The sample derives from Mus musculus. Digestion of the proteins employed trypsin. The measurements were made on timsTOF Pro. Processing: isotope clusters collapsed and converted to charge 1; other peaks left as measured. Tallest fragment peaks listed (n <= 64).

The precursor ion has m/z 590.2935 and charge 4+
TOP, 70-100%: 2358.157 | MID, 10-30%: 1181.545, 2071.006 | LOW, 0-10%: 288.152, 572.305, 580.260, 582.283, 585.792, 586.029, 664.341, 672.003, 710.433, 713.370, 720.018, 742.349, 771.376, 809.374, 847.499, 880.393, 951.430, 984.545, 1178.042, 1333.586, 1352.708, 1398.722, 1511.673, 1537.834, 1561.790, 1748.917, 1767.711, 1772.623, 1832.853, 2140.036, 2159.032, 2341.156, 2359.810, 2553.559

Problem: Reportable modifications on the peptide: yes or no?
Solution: Yes, lactylation on K1.

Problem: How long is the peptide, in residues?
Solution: 20 residues long.

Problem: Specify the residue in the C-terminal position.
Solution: That is arginine (R).

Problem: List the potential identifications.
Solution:
1) K(+72.02)SGVTDHYALDDHHALHLTR [0.90]

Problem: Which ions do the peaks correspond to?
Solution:
| m/z | ion |
|---|---|
| 2358.16 | precursor |
| 2071.01 | y18 |
| 1561.79 | y13 |
| 1398.72 | y12 |
| 984.55 | y8 |
| 710.43 | y6 |
| 720.02 | y19^3 |
| 664.34 | y11^2 |
| 847.50 | y7 |
| 586.03 | precursor-NH3^4 |
| 672.00 | y17^3 |
| 288.15 | b2 |
| 2140.04 | y19-H2O |
| 1832.85 | b16 |
| 585.79 | precursor-H2O^4 |
| 1511.67 | b13 |

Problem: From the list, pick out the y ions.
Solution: y6, y7, y8, y11, y12, y13, y17, y18 and y19.